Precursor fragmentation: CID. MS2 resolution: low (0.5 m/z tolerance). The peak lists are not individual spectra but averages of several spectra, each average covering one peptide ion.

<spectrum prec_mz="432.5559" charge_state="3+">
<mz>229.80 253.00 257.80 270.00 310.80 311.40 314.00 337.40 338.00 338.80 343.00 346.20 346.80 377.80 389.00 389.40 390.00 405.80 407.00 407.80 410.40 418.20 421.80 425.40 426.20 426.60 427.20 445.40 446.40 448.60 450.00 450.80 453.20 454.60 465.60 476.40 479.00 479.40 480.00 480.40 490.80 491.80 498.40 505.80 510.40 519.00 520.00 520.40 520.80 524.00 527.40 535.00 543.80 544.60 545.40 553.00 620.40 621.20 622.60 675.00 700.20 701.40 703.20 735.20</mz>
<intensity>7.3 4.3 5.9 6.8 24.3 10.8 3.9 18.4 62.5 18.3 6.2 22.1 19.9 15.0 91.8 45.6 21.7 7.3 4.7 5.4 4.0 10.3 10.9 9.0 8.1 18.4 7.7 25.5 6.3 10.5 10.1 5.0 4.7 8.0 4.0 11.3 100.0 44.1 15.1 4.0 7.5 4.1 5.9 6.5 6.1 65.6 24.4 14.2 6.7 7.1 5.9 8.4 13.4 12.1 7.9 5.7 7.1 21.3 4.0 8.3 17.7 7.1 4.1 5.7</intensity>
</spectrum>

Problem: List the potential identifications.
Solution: Q[Gln->pyro-Glu]FFLRPGEYR
How sure: 85%
Other candidates: none of these [15%]

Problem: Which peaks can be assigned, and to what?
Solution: 389.00 (y6++), 519.00 (b4 or y8++), 338.00 (y2), 479.40 (b8++), 621.20 (y5), 426.60 (precursor-H2O+++), 311.40 (y5++), 450.00 (y3-NH3), 524.00 (y4)

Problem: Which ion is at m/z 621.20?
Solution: m/z 621.20 is y5: the last 5 residues (PGEYR), charge 1+.

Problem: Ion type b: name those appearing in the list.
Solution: b8.